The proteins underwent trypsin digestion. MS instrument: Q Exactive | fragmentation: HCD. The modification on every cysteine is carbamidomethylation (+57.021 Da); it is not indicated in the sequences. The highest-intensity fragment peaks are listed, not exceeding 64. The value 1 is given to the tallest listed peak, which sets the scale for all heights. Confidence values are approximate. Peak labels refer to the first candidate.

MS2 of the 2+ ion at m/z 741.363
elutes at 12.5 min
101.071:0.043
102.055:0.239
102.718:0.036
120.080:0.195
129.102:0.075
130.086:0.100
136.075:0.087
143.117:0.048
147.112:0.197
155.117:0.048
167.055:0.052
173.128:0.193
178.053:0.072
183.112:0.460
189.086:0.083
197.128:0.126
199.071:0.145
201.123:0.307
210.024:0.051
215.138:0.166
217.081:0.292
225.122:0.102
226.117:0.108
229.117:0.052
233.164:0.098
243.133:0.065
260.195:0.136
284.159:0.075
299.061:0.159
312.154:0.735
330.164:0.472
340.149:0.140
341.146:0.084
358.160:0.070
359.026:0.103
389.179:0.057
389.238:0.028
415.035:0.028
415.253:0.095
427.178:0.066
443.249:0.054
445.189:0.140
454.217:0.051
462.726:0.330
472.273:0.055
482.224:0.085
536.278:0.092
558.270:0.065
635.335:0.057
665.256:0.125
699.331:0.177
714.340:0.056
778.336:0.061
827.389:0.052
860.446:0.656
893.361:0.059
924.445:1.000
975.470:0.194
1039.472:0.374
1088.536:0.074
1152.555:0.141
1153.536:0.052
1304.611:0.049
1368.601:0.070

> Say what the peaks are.
147.112 is y1+, 260.195 is y2+, 389.238 is y3+, 699.331 is y5+, 827.389 is y6+, 924.445 is y7+, 462.726 is y7++, 1039.472 is y8+, 1152.555 is y9+, 201.123 is b2+, 330.164 is b3+, 443.249 is b4+, 558.270 is b5+, 129.102 is y1-H2O+, 130.086 is y1-NH3+, 472.273 is y4-CH4SO+, 635.335 is y5-CH4SO+, 860.446 is y7-CH4SO+, 454.217 is y7-NH3++, 975.470 is y8-CH4SO+, 183.112 is b2-H2O+, 312.154 is b3-H2O+, 173.128 is a2+, 415.253 is a4+, 189.086 is int SE-CO, 199.071 is int SE-H2O, 215.138 is int EI-CO, 217.081 is int SE, 225.122 is int EI-H2O, 226.117 is int PQ, 229.117 is int ID, 243.133 is int EI, 340.149 is int EID-H2O, 341.146 is int DPQ, 358.160 is int EID, 389.179 is int PQY, 445.189 is int SEID, 665.256 is int PQYM[+15.9949]E, 778.336 is int PQYM[+15.9949]EI, 101.071 is immonium Q, 102.055 is immonium E, 136.075 is immonium Y

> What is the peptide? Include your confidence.
LSEIDPQYM[+15.9949]EIK
Conf.: 99%

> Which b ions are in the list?
b2, b3, b4 and b5.

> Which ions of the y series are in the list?
y1, y2, y3, y5, y6, y7, y8 and y9.

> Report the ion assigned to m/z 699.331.
That's y5+ at m/z 699.331, in other words the last 5 residues (YMEIK), charge 1+.